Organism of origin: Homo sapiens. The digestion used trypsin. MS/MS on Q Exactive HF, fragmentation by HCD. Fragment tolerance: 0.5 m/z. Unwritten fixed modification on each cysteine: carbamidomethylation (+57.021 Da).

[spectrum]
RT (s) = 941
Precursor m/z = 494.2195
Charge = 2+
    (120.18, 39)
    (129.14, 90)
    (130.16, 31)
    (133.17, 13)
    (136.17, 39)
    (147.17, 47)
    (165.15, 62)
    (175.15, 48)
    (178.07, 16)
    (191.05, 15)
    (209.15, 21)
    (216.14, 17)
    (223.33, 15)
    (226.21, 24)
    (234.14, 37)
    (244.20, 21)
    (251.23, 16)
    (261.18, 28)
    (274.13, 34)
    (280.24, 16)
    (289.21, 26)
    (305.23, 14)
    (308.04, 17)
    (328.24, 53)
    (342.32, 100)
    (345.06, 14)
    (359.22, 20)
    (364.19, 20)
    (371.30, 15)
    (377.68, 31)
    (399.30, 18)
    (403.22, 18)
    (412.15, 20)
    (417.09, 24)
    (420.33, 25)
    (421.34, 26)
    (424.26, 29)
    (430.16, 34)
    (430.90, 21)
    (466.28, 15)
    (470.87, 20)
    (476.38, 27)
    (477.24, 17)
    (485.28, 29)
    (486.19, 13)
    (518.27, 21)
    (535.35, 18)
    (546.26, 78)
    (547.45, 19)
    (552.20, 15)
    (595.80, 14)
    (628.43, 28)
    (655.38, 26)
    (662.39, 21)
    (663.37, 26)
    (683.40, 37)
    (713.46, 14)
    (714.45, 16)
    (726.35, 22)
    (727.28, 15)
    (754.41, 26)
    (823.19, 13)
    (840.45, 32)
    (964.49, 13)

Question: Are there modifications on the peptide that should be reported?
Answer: The answer is no.

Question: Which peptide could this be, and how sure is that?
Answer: FCQQYNK [99%]

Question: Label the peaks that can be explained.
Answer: 129.14 (y1-H2O); 136.17 (imm(Y)); 147.17 (y1); 244.20 (y2-NH3); 261.18 (y2); 280.24 (a2); 308.04 (b2); 424.26 (y3); 485.28 (prec-H2O^2); 546.26 (b4-H2O); 547.45 (b4-H2O isotope); 552.20 (y4); 663.37 (y5-NH3); 840.45 (y6)